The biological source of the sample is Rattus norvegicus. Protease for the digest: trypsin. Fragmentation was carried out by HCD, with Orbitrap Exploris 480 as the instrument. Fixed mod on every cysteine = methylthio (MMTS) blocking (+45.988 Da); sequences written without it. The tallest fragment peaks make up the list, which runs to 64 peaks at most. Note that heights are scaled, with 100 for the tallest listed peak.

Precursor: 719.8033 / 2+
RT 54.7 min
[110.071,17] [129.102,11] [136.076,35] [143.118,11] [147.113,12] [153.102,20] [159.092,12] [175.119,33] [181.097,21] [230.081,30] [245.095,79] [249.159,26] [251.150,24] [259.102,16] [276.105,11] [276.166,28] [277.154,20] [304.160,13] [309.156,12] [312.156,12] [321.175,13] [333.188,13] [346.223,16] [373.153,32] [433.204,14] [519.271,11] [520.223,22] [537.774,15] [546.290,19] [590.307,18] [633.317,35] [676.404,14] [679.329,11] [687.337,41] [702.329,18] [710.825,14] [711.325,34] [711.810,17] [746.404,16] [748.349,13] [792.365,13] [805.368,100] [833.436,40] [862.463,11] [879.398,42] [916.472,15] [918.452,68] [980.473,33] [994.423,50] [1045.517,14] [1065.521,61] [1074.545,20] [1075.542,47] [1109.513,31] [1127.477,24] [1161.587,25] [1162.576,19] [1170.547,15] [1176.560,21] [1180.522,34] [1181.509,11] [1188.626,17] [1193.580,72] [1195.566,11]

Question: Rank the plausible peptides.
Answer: SGNWDSSDAWGTR
Conf.: very high

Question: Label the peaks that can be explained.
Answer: immonium W 159.092 | y1 175.119 | b3 259.102 | y2 276.166 | y3 333.188 | y4 519.271 | y5 590.307 | y7 792.365 | y8 879.398 | y9 994.423
Probable second peptide in the scan: TGTAEM[Oxidation]SSILEER, charge 2, m/z 720.34; its peaks: y2 304.160 | y3 433.204 | y4 546.290 | y6 746.404 | y7 833.436 | y8 980.473 | y9 1109.513